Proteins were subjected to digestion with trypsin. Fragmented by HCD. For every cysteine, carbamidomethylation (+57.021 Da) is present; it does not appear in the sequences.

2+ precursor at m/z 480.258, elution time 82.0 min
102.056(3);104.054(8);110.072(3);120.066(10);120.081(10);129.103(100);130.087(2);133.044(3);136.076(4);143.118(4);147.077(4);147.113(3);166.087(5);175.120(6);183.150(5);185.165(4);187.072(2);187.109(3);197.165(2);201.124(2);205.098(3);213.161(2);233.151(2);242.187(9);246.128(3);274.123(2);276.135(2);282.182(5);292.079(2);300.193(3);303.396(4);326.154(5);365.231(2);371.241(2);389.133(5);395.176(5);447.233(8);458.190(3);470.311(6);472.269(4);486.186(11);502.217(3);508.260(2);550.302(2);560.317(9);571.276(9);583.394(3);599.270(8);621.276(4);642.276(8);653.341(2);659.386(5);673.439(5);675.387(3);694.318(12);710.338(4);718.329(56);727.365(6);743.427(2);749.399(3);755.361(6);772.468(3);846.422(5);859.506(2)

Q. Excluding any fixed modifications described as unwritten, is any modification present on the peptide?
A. No modification to report.

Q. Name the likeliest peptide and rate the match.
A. IKPPMCIT - 98%

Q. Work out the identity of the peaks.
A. 120.066 y1, 233.151 y2, 621.276 y5, 718.329 y6, 846.422 y7, 242.187 b2, 727.365 b6, 102.056 y1-H2O, 710.338 b6-NH3, 326.154 internal-PPM, 389.133 internal-PMC, 486.186 internal-PPMC, 502.217 internal-PMCI, 599.270 internal-PPMCI, 104.054 imm(M), 133.044 imm(C(cam))

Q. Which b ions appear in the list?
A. b2 and b6.